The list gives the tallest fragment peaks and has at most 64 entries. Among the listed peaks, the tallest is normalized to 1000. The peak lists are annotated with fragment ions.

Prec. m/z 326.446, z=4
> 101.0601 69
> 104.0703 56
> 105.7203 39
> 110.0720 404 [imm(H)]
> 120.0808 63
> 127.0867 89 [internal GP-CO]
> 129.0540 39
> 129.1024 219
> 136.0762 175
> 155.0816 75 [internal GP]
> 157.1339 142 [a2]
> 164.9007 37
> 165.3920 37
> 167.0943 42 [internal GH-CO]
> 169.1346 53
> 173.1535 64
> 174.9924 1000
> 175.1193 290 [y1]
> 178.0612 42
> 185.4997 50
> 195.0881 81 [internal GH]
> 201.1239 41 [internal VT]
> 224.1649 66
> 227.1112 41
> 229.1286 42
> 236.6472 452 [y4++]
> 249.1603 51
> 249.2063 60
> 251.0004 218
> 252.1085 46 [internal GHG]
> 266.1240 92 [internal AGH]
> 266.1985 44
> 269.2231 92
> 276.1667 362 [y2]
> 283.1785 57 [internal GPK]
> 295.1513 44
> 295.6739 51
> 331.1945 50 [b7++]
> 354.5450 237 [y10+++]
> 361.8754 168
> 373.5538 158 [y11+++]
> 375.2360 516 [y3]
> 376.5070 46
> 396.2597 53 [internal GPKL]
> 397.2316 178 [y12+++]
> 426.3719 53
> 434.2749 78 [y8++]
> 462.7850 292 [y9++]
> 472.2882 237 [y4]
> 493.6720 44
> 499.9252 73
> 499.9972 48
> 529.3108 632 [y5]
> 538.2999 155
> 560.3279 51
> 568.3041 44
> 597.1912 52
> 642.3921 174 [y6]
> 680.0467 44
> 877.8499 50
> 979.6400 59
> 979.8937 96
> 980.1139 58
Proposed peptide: LAGHGPKLGPVTR
Confidence: 99%
Also possible: none close
Intensity explained: 56%; Backbone bonds with an ion: 11 of 12; Source protein: Glycogen debranching enzyme (AGL, P35573); Residues: 409-421; Organism: Homo sapiens; Precursor neutral mass: 1301.755 Da

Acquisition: The sample under study is from Homo sapiens. Conditions of this sample: method: Q Exactive, LC-MS/MS. Proteolysis: trypsin. Fragmentation used: HCD.